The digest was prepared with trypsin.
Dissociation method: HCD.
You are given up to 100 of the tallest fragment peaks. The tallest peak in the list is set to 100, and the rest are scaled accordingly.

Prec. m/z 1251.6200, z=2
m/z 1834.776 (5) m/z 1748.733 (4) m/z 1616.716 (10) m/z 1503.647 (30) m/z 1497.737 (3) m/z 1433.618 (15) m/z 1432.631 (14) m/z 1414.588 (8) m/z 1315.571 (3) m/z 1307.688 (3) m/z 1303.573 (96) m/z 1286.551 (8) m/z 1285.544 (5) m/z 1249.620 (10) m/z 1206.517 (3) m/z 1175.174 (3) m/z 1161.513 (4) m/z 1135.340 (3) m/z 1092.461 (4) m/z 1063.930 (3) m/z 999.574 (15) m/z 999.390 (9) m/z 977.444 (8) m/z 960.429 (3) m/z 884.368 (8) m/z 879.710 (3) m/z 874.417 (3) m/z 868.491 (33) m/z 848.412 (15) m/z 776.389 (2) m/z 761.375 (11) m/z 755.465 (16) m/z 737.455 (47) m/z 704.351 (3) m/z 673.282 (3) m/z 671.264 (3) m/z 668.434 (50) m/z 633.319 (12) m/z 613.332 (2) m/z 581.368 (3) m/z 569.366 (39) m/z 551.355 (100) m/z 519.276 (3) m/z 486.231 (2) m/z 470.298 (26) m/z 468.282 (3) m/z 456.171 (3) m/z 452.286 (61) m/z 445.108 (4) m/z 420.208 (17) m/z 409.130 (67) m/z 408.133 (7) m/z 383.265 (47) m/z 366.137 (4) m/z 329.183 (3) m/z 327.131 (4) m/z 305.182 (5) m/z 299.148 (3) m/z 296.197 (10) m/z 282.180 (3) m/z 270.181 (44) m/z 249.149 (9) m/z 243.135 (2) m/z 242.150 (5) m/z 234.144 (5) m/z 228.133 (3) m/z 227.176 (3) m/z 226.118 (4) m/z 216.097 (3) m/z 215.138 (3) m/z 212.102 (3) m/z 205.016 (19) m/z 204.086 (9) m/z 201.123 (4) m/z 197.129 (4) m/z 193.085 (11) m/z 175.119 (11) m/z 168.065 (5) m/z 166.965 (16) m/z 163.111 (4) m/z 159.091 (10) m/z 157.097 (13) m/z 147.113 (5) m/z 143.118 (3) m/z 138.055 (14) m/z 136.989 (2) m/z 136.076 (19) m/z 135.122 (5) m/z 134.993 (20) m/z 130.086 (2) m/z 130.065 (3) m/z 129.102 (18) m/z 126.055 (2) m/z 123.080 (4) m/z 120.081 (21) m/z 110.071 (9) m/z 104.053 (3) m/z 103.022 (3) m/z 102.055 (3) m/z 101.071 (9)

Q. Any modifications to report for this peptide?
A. Yes. On the peptide: carbamylation on the N-terminus.

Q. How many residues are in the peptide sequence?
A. 24 residues.

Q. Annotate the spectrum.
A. y1 +K (147.113), y2 +S (234.144), y3 +A (305.182), y4 +D (420.208), y5 +V (519.276), y6 +N (633.319), y7 +A (704.351), y8 +G (761.375), y9 +S (848.412), y10 +E (977.444), y12 +ND (1206.517), y13 +P (1303.573), y14 +E (1432.631), y15 +A (1503.647), b1 +[Carbamyl]-I (157.097), b2 +L (270.181), b3 +L (383.265), b4 +S (470.298), b5 +V (569.366), b6 +V (668.434), b7 +S (755.465), y1-NH3 (130.086), y10-NH3 (960.429), y13-NH3 (1286.551), b4-H2O (452.286), b5-H2O (551.355), b7-H2O (737.455), b8-H2O (868.491), a1 (129.102), int(LS) (201.123), int(PN) (212.102), int(SGA) (216.097), int(LL) (227.176), int(PND) (327.131), int(EPND) (456.171), imm E (102.055), imm M (104.053)

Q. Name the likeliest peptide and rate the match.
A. [Carbamyl]-ILLSVVSMLAEPNDESGANVDASK
Probability: 99%
Other contenders: none in contention

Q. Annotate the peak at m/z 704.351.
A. m/z 704.351 is due to y7, that is, the last 7 residues (ANVDASK), charge 1+.

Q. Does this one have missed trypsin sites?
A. It has none.

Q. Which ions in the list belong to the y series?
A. y1, y2, y3, y4, y5, y6, y7, y8, y9, y10, y12, y13, y14 and y15.

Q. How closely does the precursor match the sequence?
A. The theoretical value, m/z 1251.6232, yields a relative error of -2.6 ppm.